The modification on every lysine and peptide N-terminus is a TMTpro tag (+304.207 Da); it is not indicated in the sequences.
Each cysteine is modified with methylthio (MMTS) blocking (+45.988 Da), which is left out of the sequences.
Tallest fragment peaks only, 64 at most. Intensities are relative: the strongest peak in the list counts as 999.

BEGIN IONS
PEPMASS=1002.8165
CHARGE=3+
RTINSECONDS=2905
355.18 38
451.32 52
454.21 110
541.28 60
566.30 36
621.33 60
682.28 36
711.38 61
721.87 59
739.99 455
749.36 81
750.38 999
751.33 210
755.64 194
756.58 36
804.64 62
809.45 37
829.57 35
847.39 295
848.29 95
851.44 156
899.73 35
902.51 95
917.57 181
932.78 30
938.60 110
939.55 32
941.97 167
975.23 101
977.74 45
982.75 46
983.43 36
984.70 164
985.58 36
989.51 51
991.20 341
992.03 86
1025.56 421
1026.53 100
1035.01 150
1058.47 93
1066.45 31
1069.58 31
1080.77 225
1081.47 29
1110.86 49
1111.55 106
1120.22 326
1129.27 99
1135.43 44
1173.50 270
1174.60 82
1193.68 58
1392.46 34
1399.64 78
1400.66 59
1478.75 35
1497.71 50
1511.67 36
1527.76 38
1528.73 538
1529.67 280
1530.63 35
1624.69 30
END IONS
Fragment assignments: y1 at 451.32 | y2 at 566.30 | y4 at 750.38 | y5 at 851.44 | y6 at 938.60 | y7 at 1025.56 | y11 at 1478.75 | y11 2+ at 739.99 | y14 2+ at 917.57 | y15 2+ at 975.23 | y17 2+ at 1080.77 | y19 2+ at 1193.68 | b3 at 621.33 | b5 at 847.39 | b7 at 1058.47 | b8 at 1173.50 | b10 at 1399.64 | b11 at 1528.73 | b14 2+ at 941.97 | b15 2+ at 991.20 | b16 2+ at 1035.01 | b18 2+ at 1129.27 | b11-NH3 at 1511.67 | b17-H2O 2+ at 1069.58 | b18-H2O 2+ at 1120.22 | y4 M+1 at 751.33 | b5 M+1 at 848.29 | y6 M+1 at 939.55 | y7 M+1 at 1026.53 | b8 M+1 at 1174.60 | b10 M+1 at 1400.66 | b11 M+1 at 1529.67
Candidate: DNSPEPNDPEEPQEVSSTPSDK
Conf.: very strong, 99%
Other candidates: none found
Formula: C113[13C]14H198N28[15N]4O51 | Precursor error: +1.4 ppm | Bonds covered: 13 of 21 | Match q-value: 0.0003 | Protein match: Sp110 nuclear body protein (SP110, Q9HB58) | Residues: 254-275 | Observed mass: 3005.428 Da | Order taken from the database: D1-S3, P4-E5, P6-N7, P9-E10, P12-E14, P19-S20

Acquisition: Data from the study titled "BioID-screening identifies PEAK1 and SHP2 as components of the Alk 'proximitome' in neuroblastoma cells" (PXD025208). Species of origin: Homo sapiens. The study used BioID proximity labelling to identify proteins near the receptor tyrosine kinase ALK in neuroblastoma cells. Cells expressing inducible ALK-BirA* fusions were stimulated with ALKAL ligands with or without the ALK inhibitor lorlatinib. Biotinylated proteins were pulled down and quantified by TMT multiplexing. The sample: strain: neuroblastoma cell line expressing inducible ALK-BirA*; material: cells; extract: streptavidin pull-down of biotinylated proteins. The proteins underwent trypsin digestion. Acquired on Orbitrap Fusion Lumos with CID. MS2 resolution: low (0.5 m/z tolerance).